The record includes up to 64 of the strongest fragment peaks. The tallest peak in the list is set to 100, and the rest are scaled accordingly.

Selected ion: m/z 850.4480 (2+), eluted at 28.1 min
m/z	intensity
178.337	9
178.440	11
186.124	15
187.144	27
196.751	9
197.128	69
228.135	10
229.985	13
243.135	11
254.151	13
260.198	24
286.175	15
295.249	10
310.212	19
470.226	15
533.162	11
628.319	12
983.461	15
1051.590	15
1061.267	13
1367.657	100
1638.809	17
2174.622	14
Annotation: none made
ID: not identified

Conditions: Conditions of this sample: organism: Helicobacter pylori. Protein cleavage by trypsin.